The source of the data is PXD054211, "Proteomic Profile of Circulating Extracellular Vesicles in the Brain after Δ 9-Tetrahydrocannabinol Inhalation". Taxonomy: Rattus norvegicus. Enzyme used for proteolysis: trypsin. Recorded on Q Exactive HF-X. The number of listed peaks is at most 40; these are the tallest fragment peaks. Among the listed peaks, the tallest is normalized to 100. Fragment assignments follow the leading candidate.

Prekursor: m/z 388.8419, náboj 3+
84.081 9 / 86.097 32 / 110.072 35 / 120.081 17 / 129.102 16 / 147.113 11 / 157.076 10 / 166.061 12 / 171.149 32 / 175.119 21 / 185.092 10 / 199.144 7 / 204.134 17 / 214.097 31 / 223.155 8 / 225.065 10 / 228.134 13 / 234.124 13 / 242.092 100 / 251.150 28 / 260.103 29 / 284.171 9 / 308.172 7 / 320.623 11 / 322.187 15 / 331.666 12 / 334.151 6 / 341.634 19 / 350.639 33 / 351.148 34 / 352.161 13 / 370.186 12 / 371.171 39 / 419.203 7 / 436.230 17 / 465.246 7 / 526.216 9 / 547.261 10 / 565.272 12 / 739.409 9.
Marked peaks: [(110.072, "imm(H)"), (351.148, "y8(3+)"), (86.097, "imm(L/I)"), (251.150, "b2"), (175.119, "y1"), (120.081, "imm(F)"), (436.230, "y3"), (322.187, "y2"), (331.666, "y5(2+)"), (565.272, "y4"), (547.261, "y4-H2O"), (526.216, "y8(2+)"), (223.155, "a2"), (419.203, "y3-NH3")]
Putative peptide: LHVDPENFR + a calcium ion in place of two protons (+37.947 Da) (site open) (90%)
Precursor neutral mass: 1163.504 Da